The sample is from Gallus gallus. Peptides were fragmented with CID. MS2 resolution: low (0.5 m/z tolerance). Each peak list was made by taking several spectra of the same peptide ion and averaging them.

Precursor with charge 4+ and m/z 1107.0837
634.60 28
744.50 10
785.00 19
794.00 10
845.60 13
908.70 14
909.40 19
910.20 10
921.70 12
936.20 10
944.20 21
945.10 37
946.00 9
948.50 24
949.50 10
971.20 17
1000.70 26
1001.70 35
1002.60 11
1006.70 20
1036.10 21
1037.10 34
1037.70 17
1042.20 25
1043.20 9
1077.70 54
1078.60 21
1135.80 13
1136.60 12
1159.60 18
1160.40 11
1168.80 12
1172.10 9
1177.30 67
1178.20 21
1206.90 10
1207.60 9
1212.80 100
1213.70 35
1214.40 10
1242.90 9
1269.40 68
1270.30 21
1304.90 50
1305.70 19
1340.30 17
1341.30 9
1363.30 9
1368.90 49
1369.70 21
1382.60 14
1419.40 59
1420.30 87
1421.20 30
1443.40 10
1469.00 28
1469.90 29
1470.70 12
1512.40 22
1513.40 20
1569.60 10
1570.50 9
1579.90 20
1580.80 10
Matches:
- HTVPMVLGLPLELSVCGAALAQAAAAVDIQMSPPLPDNFRPSK (confidence 90%)
Modified residues: none
Calculated monoisotopic mass: 4424.3059 Da
Share of listed intensity explained: 56%
Bond coverage: 15 of 42
Order not shown by the fragments: H1-L9, P10-S14, Q22-A23, D28-S32, P33-K43
Ion assignments: 634.60 (y11^2 or y5), 744.50 (b14^2), 794.00 (b15^2), 909.40 (b18^2), 921.70 (y16^2), 945.10 (b19^2), 948.50 (b9), 949.50 (b9+i), 971.20 (y17^2), 1001.70 (b20^2), 1006.70 (y18^2), 1037.10 (b21^2), 1042.20 (y19^2), 1077.70 (y20^2), 1172.10 (b24^2), 1177.30 (y22^2), 1207.60 (b25^2), 1212.80 (y23^2), 1269.40 (y24^2), 1304.90 (y25^2), 1340.30 (y26^2), 1368.90 (y27^2), 1420.30 (y28^2), 1469.90 (y29^2 or b14-H2O), 1579.90 (b32^2)